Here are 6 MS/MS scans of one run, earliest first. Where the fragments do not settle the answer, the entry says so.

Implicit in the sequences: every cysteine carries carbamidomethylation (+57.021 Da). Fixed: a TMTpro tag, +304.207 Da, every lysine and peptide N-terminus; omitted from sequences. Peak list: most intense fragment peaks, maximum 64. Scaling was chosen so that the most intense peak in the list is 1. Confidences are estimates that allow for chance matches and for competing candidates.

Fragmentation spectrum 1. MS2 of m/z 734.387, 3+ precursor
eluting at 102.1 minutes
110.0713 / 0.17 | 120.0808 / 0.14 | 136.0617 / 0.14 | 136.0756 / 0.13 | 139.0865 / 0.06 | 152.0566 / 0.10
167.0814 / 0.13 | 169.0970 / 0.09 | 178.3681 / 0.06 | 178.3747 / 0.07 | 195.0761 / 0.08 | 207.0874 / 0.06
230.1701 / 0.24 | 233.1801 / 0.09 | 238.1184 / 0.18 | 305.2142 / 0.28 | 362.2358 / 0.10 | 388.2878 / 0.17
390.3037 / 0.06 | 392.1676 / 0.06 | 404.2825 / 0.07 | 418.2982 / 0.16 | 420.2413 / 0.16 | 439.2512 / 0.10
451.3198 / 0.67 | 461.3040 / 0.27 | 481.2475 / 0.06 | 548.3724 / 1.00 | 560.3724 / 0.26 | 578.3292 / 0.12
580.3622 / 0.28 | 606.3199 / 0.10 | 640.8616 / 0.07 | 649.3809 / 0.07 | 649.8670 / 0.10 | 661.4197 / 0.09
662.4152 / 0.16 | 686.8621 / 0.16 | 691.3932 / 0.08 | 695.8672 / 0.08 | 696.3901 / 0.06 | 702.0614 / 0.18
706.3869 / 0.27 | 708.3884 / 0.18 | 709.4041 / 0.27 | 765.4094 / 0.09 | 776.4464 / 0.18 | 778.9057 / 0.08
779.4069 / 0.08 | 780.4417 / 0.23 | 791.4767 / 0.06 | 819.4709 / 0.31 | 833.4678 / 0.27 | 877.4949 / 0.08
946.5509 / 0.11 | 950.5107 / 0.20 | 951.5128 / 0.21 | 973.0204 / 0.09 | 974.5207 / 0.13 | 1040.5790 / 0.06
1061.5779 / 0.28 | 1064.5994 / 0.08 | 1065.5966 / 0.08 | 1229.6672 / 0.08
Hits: {"LCAGIMITAS(ph)HNPK": "70%", "LCAGIMIT(ph)ASHNPK": "30%"}
The site of the modification is ambiguous.
Matched peaks for the first candidate:
110.0713 / 0.17 = imm. H | 120.0808 / 0.14 = ? | 136.0617 / 0.14 = ? | 136.0756 / 0.13 = ? | 139.0865 / 0.06 = ? | 152.0566 / 0.10 = ?
167.0814 / 0.13 = ? | 169.0970 / 0.09 = ? | 178.3681 / 0.06 = ? | 178.3747 / 0.07 = ? | 195.0761 / 0.08 = ? | 207.0874 / 0.06 = ?
230.1701 / 0.24 = ? | 233.1801 / 0.09 = ? | 238.1184 / 0.18 = ? | 305.2142 / 0.28 = whole tag | 362.2358 / 0.10 = ? | 388.2878 / 0.17 = ?
390.3037 / 0.06 = a1 | 392.1676 / 0.06 = ? | 404.2825 / 0.07 = ? | 418.2982 / 0.16 = b1 | 420.2413 / 0.16 = ? | 439.2512 / 0.10 = ?
451.3198 / 0.67 = y1 | 461.3040 / 0.27 = ? | 481.2475 / 0.06 = ? | 548.3724 / 1.00 = y2 | 560.3724 / 0.26 = ? | 578.3292 / 0.12 = b2
580.3622 / 0.28 = ? | 606.3199 / 0.10 = ? | 640.8616 / 0.07 = ? | 649.3809 / 0.07 = ? | 649.8670 / 0.10 = ? | 661.4197 / 0.09 = ?
662.4152 / 0.16 = y3 | 686.8621 / 0.16 = ? | 691.3932 / 0.08 = ? | 695.8672 / 0.08 = ? | 696.3901 / 0.06 = ? | 702.0614 / 0.18 = ?
706.3869 / 0.27 = b4 | 708.3884 / 0.18 = ? | 709.4041 / 0.27 = ? | 765.4094 / 0.09 = ? | 776.4464 / 0.18 = ? | 778.9057 / 0.08 = ?
779.4069 / 0.08 = ? | 780.4417 / 0.23 = ? | 791.4767 / 0.06 = a5 | 819.4709 / 0.31 = b5 | 833.4678 / 0.27 = ? | 877.4949 / 0.08 = ?
946.5509 / 0.11 = ? | 950.5107 / 0.20 = b6 | 951.5128 / 0.21 = b6 13C | 973.0204 / 0.09 = ? | 974.5207 / 0.13 = ? | 1040.5790 / 0.06 = y7-H3PO4
1061.5779 / 0.28 = ? | 1064.5994 / 0.08 = ? | 1065.5966 / 0.08 = ? | 1229.6672 / 0.08 = ?

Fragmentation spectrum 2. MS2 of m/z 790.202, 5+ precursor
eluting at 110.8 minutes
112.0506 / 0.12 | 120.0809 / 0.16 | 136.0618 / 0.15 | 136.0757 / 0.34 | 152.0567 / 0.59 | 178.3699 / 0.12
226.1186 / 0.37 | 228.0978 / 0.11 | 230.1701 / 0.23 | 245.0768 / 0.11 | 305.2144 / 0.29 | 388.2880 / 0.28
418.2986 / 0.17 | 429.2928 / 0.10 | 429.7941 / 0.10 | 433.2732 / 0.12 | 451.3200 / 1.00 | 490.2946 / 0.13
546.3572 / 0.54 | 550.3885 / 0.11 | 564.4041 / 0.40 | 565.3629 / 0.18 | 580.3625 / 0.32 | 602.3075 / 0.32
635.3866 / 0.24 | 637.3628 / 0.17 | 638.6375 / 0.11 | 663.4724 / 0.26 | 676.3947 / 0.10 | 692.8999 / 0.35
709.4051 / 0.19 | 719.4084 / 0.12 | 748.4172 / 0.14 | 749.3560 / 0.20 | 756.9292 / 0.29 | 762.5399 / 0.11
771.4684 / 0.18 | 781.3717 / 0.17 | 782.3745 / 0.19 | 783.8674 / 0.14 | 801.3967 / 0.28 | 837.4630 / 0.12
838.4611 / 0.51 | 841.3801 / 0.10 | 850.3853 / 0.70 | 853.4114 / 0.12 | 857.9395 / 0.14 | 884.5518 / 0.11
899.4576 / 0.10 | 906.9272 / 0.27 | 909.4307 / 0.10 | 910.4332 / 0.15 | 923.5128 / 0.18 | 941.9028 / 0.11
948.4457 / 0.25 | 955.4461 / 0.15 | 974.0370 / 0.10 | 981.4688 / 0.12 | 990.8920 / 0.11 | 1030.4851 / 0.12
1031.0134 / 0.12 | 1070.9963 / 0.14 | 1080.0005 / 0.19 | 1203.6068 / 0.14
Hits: {"QGFPDRES(ph)PVSDLTSTGLYQDKQEEK": "99%"}
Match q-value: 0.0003
Matched peaks:
112.0506 / 0.12 = ? | 120.0809 / 0.16 = imm. F | 136.0618 / 0.15 = ? | 136.0757 / 0.34 = imm. Y | 152.0567 / 0.59 = ? | 178.3699 / 0.12 = ?
226.1186 / 0.37 = ? | 228.0978 / 0.11 = ? | 230.1701 / 0.23 = ? | 245.0768 / 0.11 = ? | 305.2144 / 0.29 = whole tag | 388.2880 / 0.28 = ?
418.2986 / 0.17 = ? | 429.2928 / 0.10 = ? | 429.7941 / 0.10 = ? | 433.2732 / 0.12 = b1 | 451.3200 / 1.00 = y1 | 490.2946 / 0.13 = b2
546.3572 / 0.54 = ? | 550.3885 / 0.11 = ? | 564.4041 / 0.40 = ? | 565.3629 / 0.18 = ? | 580.3625 / 0.32 = y2 | 602.3075 / 0.32 = b8-H3PO4 2+
635.3866 / 0.24 = y5 2+ | 637.3628 / 0.17 = b3 | 638.6375 / 0.11 = ? | 663.4724 / 0.26 = ? | 676.3947 / 0.10 = internal QDK | 692.8999 / 0.35 = y6 2+
709.4051 / 0.19 = y3 | 719.4084 / 0.12 = ? | 748.4172 / 0.14 = y7-NH3 2+ | 749.3560 / 0.20 = b10 2+ | 756.9292 / 0.29 = y7 2+ | 762.5399 / 0.11 = ?
771.4684 / 0.18 = ? | 781.3717 / 0.17 = ? | 782.3745 / 0.19 = ? | 783.8674 / 0.14 = b11-H2O 2+ | 801.3967 / 0.28 = b12-H3PO4 2+ | 837.4630 / 0.12 = y4
838.4611 / 0.51 = y8 2+ | 841.3801 / 0.10 = b12-H2O 2+ | 850.3853 / 0.70 = b12 2+ | 853.4114 / 0.12 = ? | 857.9395 / 0.14 = b13-H3PO4 2+ | 884.5518 / 0.11 = ?
899.4576 / 0.10 = ? | 906.9272 / 0.27 = b13 2+ | 909.4307 / 0.10 = ? | 910.4332 / 0.15 = ? | 923.5128 / 0.18 = y10 2+ | 941.9028 / 0.11 = ?
948.4457 / 0.25 = b14-H2O 2+ | 955.4461 / 0.15 = ? | 974.0370 / 0.10 = y11 2+ | 981.4688 / 0.12 = ? | 990.8920 / 0.11 = ? | 1030.4851 / 0.12 = ?
1031.0134 / 0.12 = b17-H3PO4 2+ | 1070.9963 / 0.14 = b17-H2O 2+ | 1080.0005 / 0.19 = b17 2+ | 1203.6068 / 0.14 = b8-H3PO4

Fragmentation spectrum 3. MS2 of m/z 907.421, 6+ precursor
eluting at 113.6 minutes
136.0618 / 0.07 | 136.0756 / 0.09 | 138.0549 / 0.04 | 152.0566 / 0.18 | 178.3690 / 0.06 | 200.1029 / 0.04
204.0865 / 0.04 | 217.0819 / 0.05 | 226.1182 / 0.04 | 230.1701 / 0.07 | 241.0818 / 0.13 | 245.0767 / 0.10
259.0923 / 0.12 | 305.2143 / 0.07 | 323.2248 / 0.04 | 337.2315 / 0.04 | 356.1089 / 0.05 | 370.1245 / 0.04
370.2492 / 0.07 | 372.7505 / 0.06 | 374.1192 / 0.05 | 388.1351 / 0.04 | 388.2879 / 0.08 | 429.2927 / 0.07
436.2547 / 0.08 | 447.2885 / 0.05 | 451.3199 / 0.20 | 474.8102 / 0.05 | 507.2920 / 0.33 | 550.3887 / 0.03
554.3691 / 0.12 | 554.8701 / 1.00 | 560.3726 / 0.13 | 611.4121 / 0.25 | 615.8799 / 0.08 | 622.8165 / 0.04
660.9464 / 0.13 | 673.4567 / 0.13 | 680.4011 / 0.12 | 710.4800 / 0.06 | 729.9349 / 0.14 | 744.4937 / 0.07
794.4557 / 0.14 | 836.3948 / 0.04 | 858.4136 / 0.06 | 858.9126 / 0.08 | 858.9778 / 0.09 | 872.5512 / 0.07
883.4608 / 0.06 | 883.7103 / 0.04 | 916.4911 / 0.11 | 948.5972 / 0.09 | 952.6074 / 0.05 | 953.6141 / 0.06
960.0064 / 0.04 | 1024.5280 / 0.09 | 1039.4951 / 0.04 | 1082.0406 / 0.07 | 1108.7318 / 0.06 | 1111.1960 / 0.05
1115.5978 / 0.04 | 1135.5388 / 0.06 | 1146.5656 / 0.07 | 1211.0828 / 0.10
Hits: {"MAPPPKEVEEDSEDEEMSEDEDDS(ph)S(ph)GEEEVVIPQKK": "35%", "MAPPPKEVEEDSEDEEMS(ph)EDEDDS(ph)SGEEEVVIPQKK": "35%", "MAPPPKEVEEDSEDEEMS(ph)EDEDDSS(ph)GEEEVVIPQKK": "30%"}
The site of the modification is ambiguous.
Matched peaks for the first candidate:
136.0618 / 0.07 = ? | 136.0756 / 0.09 = ? | 138.0549 / 0.04 = ? | 152.0566 / 0.18 = ? | 178.3690 / 0.06 = ? | 200.1029 / 0.04 = ?
204.0865 / 0.04 = ? | 217.0819 / 0.05 = internal SE | 226.1182 / 0.04 = internal PQ | 230.1701 / 0.07 = ? | 241.0818 / 0.13 = internal EE-H2O | 245.0767 / 0.10 = internal ED
259.0923 / 0.12 = internal EE | 305.2143 / 0.07 = whole tag | 323.2248 / 0.04 = ? | 337.2315 / 0.04 = ? | 356.1089 / 0.05 = internal EED-H2O | 370.1245 / 0.04 = internal EEE-H2O
370.2492 / 0.07 = y4 3+ | 372.7505 / 0.06 = ? | 374.1192 / 0.05 = internal EED | 388.1351 / 0.04 = internal EEE | 388.2879 / 0.08 = ? | 429.2927 / 0.07 = ?
436.2547 / 0.08 = b1 | 447.2885 / 0.05 = ? | 451.3199 / 0.20 = y1 | 474.8102 / 0.05 = ? | 507.2920 / 0.33 = b2 | 550.3887 / 0.03 = ?
554.3691 / 0.12 = ? | 554.8701 / 1.00 = y4 2+ | 560.3726 / 0.13 = ? | 611.4121 / 0.25 = y5 2+ | 615.8799 / 0.08 = b6 2+ | 622.8165 / 0.04 = ?
660.9464 / 0.13 = y6 2+ | 673.4567 / 0.13 = ? | 680.4011 / 0.12 = b7 2+ | 710.4800 / 0.06 = y7 2+ | 729.9349 / 0.14 = b8 2+ | 744.4937 / 0.07 = ?
794.4557 / 0.14 = b9 2+ | 836.3948 / 0.04 = ? | 858.4136 / 0.06 = ? | 858.9126 / 0.08 = ? | 858.9778 / 0.09 = b10 2+ | 872.5512 / 0.07 = ?
883.4608 / 0.06 = ? | 883.7103 / 0.04 = ? | 916.4911 / 0.11 = b11 2+ | 948.5972 / 0.09 = ? | 952.6074 / 0.05 = ? | 953.6141 / 0.06 = ?
960.0064 / 0.04 = b12 2+ | 1024.5280 / 0.09 = b13 2+ | 1039.4951 / 0.04 = ? | 1082.0406 / 0.07 = b14 2+ | 1108.7318 / 0.06 = y4 | 1111.1960 / 0.05 = ?
1115.5978 / 0.04 = ? | 1135.5388 / 0.06 = ? | 1146.5656 / 0.07 = b15 2+ | 1211.0828 / 0.10 = b16 2+

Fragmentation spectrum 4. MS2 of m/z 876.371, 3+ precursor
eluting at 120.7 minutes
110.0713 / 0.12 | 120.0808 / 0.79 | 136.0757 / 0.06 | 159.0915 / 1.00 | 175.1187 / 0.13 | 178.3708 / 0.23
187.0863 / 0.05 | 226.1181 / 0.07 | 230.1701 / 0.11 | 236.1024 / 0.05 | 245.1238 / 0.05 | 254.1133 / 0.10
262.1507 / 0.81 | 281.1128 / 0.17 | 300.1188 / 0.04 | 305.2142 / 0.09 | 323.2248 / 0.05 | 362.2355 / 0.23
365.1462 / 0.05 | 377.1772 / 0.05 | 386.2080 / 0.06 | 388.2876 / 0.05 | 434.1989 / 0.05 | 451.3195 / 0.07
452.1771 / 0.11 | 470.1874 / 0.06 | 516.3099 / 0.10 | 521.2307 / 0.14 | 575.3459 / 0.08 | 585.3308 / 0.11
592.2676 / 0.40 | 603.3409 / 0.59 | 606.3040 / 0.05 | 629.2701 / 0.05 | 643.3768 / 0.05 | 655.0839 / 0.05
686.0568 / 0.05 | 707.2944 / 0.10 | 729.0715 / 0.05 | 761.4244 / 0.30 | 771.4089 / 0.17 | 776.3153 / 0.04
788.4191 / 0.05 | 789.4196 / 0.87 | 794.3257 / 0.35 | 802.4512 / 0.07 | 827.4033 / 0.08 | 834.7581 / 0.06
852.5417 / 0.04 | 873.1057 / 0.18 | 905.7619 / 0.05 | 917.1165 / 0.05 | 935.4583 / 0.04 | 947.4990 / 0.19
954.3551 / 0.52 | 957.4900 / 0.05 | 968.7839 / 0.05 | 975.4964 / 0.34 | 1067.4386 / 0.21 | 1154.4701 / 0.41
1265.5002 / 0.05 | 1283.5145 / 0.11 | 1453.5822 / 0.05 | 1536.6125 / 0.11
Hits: {"GPGSWWTS(ph)TESLCSDASGDSR": "60%", "GPGSWWT(ph)STESLCSDASGDSR": "25%", "GPGSWWTST(ph)ESLCSDASGDSR": "15%"}
The site of the modification is ambiguous.
Matched peaks for the first candidate:
110.0713 / 0.12 = ? | 120.0808 / 0.79 = ? | 136.0757 / 0.06 = ? | 159.0915 / 1.00 = imm. W | 175.1187 / 0.13 = y1 | 178.3708 / 0.23 = ?
187.0863 / 0.05 = ? | 226.1181 / 0.07 = ? | 230.1701 / 0.11 = ? | 236.1024 / 0.05 = ? | 245.1238 / 0.05 = y2-NH3 | 254.1133 / 0.10 = ?
262.1507 / 0.81 = y2 | 281.1128 / 0.17 = ? | 300.1188 / 0.04 = ? | 305.2142 / 0.09 = whole tag | 323.2248 / 0.05 = ? | 362.2355 / 0.23 = b1
365.1462 / 0.05 = ? | 377.1772 / 0.05 = y3 | 386.2080 / 0.06 = ? | 388.2876 / 0.05 = ? | 434.1989 / 0.05 = y4 | 451.3195 / 0.07 = ?
452.1771 / 0.11 = ? | 470.1874 / 0.06 = ? | 516.3099 / 0.10 = b3 | 521.2307 / 0.14 = y5 | 575.3459 / 0.08 = a4 | 585.3308 / 0.11 = b4-H2O
592.2676 / 0.40 = y6 | 603.3409 / 0.59 = b4 | 606.3040 / 0.05 = ? | 629.2701 / 0.05 = ? | 643.3768 / 0.05 = ? | 655.0839 / 0.05 = ?
686.0568 / 0.05 = ? | 707.2944 / 0.10 = y7 | 729.0715 / 0.05 = ? | 761.4244 / 0.30 = a5 | 771.4089 / 0.17 = b5-H2O | 776.3153 / 0.04 = y8-H2O
788.4191 / 0.05 = ? | 789.4196 / 0.87 = b5 | 794.3257 / 0.35 = y8 | 802.4512 / 0.07 = ? | 827.4033 / 0.08 = ? | 834.7581 / 0.06 = ?
852.5417 / 0.04 = ? | 873.1057 / 0.18 = ? | 905.7619 / 0.05 = ? | 917.1165 / 0.05 = ? | 935.4583 / 0.04 = ? | 947.4990 / 0.19 = a6
954.3551 / 0.52 = y9 | 957.4900 / 0.05 = b6-H2O | 968.7839 / 0.05 = ? | 975.4964 / 0.34 = b6 | 1067.4386 / 0.21 = y10 | 1154.4701 / 0.41 = y11
1265.5002 / 0.05 = y12-H2O | 1283.5145 / 0.11 = y12 | 1453.5822 / 0.05 = y14-H3PO4 | 1536.6125 / 0.11 = ?

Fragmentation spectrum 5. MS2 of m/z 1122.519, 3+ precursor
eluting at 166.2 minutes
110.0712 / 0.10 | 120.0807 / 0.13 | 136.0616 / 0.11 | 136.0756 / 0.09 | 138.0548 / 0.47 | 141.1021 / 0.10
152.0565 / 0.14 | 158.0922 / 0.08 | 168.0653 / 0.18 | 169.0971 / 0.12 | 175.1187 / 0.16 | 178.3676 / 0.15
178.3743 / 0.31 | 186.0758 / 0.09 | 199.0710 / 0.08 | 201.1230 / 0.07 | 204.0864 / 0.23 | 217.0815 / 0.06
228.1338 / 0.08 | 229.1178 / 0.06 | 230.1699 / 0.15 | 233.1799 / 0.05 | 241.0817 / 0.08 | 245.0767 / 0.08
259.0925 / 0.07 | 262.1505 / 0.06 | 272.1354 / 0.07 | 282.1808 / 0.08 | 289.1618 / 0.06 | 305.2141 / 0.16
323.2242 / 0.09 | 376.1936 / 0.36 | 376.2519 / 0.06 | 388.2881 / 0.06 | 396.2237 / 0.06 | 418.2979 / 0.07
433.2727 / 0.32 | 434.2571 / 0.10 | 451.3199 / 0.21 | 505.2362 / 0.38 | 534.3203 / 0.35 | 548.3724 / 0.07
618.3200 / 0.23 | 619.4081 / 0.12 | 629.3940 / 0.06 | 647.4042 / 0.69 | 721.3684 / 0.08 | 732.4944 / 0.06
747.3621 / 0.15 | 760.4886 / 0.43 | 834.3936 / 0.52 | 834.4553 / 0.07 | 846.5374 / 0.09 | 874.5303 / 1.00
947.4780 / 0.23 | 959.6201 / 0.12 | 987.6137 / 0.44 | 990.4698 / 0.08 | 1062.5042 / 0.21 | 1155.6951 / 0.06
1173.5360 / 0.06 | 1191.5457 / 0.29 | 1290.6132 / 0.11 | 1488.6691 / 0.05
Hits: {"QTLINIPALNDS(ph)DS(ph)EVEDISEIESNR": "99%"}
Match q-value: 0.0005
Matched peaks:
110.0712 / 0.10 = ? | 120.0807 / 0.13 = ? | 136.0616 / 0.11 = ? | 136.0756 / 0.09 = ? | 138.0548 / 0.47 = ? | 141.1021 / 0.10 = internal PA-CO
152.0565 / 0.14 = ? | 158.0922 / 0.08 = y1-NH3 | 168.0653 / 0.18 = ? | 169.0971 / 0.12 = internal PA | 175.1187 / 0.16 = y1 | 178.3676 / 0.15 = ?
178.3743 / 0.31 = ? | 186.0758 / 0.09 = ? | 199.0710 / 0.08 = internal SE-H2O | 201.1230 / 0.07 = internal IS | 204.0864 / 0.23 = ? | 217.0815 / 0.06 = internal SE
228.1338 / 0.08 = internal IN | 229.1178 / 0.06 = internal EV | 230.1699 / 0.15 = ? | 233.1799 / 0.05 = ? | 241.0817 / 0.08 = ? | 245.0767 / 0.08 = internal ED
259.0925 / 0.07 = ? | 262.1505 / 0.06 = ? | 272.1354 / 0.07 = y2-NH3 | 282.1808 / 0.08 = internal IPA | 289.1618 / 0.06 = y2 | 305.2141 / 0.16 = whole tag
323.2242 / 0.09 = ? | 376.1936 / 0.36 = y3 | 376.2519 / 0.06 = ? | 388.2881 / 0.06 = ? | 396.2237 / 0.06 = internal NIPA | 418.2979 / 0.07 = ?
433.2727 / 0.32 = b1 | 434.2571 / 0.10 = ? | 451.3199 / 0.21 = ? | 505.2362 / 0.38 = y4 | 534.3203 / 0.35 = b2 | 548.3724 / 0.07 = ?
618.3200 / 0.23 = y5 | 619.4081 / 0.12 = a3 | 629.3940 / 0.06 = b3-H2O | 647.4042 / 0.69 = b3 | 721.3684 / 0.08 = ? | 732.4944 / 0.06 = a4
747.3621 / 0.15 = y6 | 760.4886 / 0.43 = b4 | 834.3936 / 0.52 = y7 | 834.4553 / 0.07 = ? | 846.5374 / 0.09 = a5 | 874.5303 / 1.00 = b5
947.4780 / 0.23 = y8 | 959.6201 / 0.12 = a6 | 987.6137 / 0.44 = b6 | 990.4698 / 0.08 = ? | 1062.5042 / 0.21 = y9 | 1155.6951 / 0.06 = b8
1173.5360 / 0.06 = y10-H2O | 1191.5457 / 0.29 = y10 | 1290.6132 / 0.11 = y11 | 1488.6691 / 0.05 = y13-H3PO4

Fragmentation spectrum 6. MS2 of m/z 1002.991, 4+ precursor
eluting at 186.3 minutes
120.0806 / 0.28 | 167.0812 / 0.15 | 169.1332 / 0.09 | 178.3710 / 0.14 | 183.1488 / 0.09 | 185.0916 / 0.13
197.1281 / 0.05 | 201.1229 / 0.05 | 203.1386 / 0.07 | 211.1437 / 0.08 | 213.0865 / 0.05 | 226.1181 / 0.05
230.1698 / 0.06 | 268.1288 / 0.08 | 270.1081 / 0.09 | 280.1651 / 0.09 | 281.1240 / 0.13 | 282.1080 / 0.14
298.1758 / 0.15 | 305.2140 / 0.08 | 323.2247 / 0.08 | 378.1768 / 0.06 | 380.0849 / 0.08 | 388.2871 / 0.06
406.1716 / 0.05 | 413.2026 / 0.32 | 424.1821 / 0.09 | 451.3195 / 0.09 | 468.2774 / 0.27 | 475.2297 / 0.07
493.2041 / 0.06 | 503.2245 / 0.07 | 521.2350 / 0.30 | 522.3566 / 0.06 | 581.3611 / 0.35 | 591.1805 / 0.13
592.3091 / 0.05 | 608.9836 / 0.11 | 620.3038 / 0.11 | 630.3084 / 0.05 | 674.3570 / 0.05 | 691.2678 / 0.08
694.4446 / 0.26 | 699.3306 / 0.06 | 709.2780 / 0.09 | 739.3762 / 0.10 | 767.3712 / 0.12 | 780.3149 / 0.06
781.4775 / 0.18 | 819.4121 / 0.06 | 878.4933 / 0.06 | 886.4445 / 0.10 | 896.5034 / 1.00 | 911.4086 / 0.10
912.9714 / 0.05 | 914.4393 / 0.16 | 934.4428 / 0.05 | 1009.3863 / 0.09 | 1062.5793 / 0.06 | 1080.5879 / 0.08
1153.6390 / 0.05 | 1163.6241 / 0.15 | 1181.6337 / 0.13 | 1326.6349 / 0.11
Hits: {"YLLSDPSTPLSPPGPGDVFFPSLDPVPDS(ph)PNSEAI": "85%", "none of these": "15%"}
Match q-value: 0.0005
Matched peaks:
120.0806 / 0.28 = imm. F | 167.0812 / 0.15 = internal PS-H2O | 169.1332 / 0.09 = internal PV-CO | 178.3710 / 0.14 = ? | 183.1488 / 0.09 = internal PL-CO | 185.0916 / 0.13 = internal PS
197.1281 / 0.05 = internal PV | 201.1229 / 0.05 = internal LS | 203.1386 / 0.07 = y2 | 211.1437 / 0.08 = internal PL | 213.0865 / 0.05 = internal DP | 226.1181 / 0.05 = ?
230.1698 / 0.06 = ? | 268.1288 / 0.08 = ? | 270.1081 / 0.09 = internal PGD | 280.1651 / 0.09 = internal PLS-H2O | 281.1240 / 0.13 = ? | 282.1080 / 0.14 = ?
298.1758 / 0.15 = internal PLS | 305.2140 / 0.08 = whole tag | 323.2247 / 0.08 = ? | 378.1768 / 0.06 = ? | 380.0849 / 0.08 = internal PDS(ph) | 388.2871 / 0.06 = ?
406.1716 / 0.05 = ? | 413.2026 / 0.32 = internal LSDP | 424.1821 / 0.09 = internal PGPGD | 451.3195 / 0.09 = ? | 468.2774 / 0.27 = b1 | 475.2297 / 0.07 = ?
493.2041 / 0.06 = ? | 503.2245 / 0.07 = ? | 521.2350 / 0.30 = internal PPGPGD | 522.3566 / 0.06 = ? | 581.3611 / 0.35 = b2 | 591.1805 / 0.13 = internal PDS(ph)PN
592.3091 / 0.05 = ? | 608.9836 / 0.11 = ? | 620.3038 / 0.11 = ? | 630.3084 / 0.05 = y6 | 674.3570 / 0.05 = ? | 691.2678 / 0.08 = ?
694.4446 / 0.26 = b3 | 699.3306 / 0.06 = y7-H3PO4 | 709.2780 / 0.09 = ? | 739.3762 / 0.10 = ? | 767.3712 / 0.12 = ? | 780.3149 / 0.06 = ?
781.4775 / 0.18 = b4 | 819.4121 / 0.06 = ? | 878.4933 / 0.06 = b5-H2O | 886.4445 / 0.10 = ? | 896.5034 / 1.00 = b5 | 911.4086 / 0.10 = y9-H3PO4
912.9714 / 0.05 = ? | 914.4393 / 0.16 = ? | 934.4428 / 0.05 = ? | 1009.3863 / 0.09 = y9 | 1062.5793 / 0.06 = b7-H2O | 1080.5879 / 0.08 = b7
1153.6390 / 0.05 = a8 | 1163.6241 / 0.15 = b8-H2O | 1181.6337 / 0.13 = b8 | 1326.6349 / 0.11 = ?

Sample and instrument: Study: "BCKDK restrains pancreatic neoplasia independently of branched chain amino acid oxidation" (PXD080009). Species sampled: Mus musculus. The digesting enzyme was trypsin. Instrument: Orbitrap Fusion Lumos (fragmentation by HCD).